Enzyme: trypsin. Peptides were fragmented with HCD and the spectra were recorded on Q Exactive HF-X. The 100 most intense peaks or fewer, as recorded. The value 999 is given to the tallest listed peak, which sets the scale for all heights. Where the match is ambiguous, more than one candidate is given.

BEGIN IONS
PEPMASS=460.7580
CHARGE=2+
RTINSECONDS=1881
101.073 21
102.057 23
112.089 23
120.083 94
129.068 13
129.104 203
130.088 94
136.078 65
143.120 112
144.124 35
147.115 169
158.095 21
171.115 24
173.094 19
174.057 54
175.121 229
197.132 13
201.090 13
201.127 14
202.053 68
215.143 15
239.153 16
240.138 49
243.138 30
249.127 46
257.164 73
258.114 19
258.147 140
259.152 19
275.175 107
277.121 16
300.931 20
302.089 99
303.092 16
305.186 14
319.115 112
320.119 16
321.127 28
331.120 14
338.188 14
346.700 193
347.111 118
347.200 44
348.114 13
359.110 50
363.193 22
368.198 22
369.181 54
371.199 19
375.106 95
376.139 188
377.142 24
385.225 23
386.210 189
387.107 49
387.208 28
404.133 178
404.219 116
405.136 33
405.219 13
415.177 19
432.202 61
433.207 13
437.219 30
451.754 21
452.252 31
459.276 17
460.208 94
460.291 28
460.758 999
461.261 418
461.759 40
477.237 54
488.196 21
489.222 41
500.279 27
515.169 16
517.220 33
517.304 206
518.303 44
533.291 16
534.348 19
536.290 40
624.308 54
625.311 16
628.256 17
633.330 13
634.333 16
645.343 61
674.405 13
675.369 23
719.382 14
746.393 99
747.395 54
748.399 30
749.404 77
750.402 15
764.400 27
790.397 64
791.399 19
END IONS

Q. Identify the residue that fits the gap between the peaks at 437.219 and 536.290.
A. Observed difference: 99.071. Matching residue: valine (V). Residue mass: 99.068.

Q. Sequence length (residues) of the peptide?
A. It has 7 residues.

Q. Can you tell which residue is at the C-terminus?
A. Arginine, written R.

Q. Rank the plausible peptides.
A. {"IDRVFDR": "95%"}

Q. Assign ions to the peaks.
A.
175.121 y1
437.219 y3
536.290 y4
346.700 y5²⁺
404.219 y6²⁺
385.225 b3
746.393 b6
158.095 y1-NH3
675.369 y5-NH3
338.188 y5-NH3²⁺
790.397 y6-NH3
368.198 b3-NH3
201.127 a2
451.754 p-H2O²⁺
460.758 p²⁺
112.089 imm. R-NH3
120.083 imm. F
347.200 y5²⁺ isotope
461.261 p²⁺ isotope
461.759 p²⁺ 2nd isotope
747.395 b6 isotope
748.399 b6 2nd isotope
791.399 y6-NH3 isotope

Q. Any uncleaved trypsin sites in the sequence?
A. Count: 1. Location: after R3.

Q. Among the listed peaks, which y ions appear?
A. y1, y3, y4, y5 and y6.

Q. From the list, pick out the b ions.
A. b3 and b6.

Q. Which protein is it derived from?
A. Acetolactate synthase AlsS (alsS, A0AAW9KDF4, Carnobacterium maltaromaticum), residues 32 to 38.